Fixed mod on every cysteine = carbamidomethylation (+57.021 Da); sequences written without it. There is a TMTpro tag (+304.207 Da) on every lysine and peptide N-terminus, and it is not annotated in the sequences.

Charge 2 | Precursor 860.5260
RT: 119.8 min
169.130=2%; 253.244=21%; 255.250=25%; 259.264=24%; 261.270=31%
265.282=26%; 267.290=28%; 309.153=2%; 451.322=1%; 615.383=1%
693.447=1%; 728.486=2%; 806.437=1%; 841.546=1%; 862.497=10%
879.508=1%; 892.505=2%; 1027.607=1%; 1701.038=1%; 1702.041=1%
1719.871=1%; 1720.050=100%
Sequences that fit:
- GGPVILADEIK (fairly high, 90%)
Mods: only the fixed ones
Molecular formula: C66[13C]14H136N14[15N]4O22
Monoisotopic mass: 1719.0428 Da
Mass error: -3.1 ppm
Share of listed intensity explained: 41%
Bond coverage: 4 of 10
Protein match: Arfaptin-1 isoform X1 (Arfip1, A0A9J7F6V8)
Location: 108-118
Neutral mass: 1719.037 Da
Order not fixed by the main ion series: G1-V4, A7-D8, E9-I10
Peak annotations: p 1720.050, y5-NH3 862.497, b4 615.383, y1 451.322, y3 693.447, b8 1027.607, b6 841.546, y5 879.508

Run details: The sample analysed here came from Cricetulus griseus. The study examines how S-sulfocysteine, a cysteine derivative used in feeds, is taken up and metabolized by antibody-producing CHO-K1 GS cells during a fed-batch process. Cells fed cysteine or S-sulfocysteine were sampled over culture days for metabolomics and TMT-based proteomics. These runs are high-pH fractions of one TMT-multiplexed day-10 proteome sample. Conditions of this sample: run type: fraction series; strain: CHO-K1 GS; material: cells; extract: tryptic peptides, high pH reversed-phase fraction; fraction: fraction 3. Digestion enzyme: trypsin. The spectra were recorded on timsTOF Pro.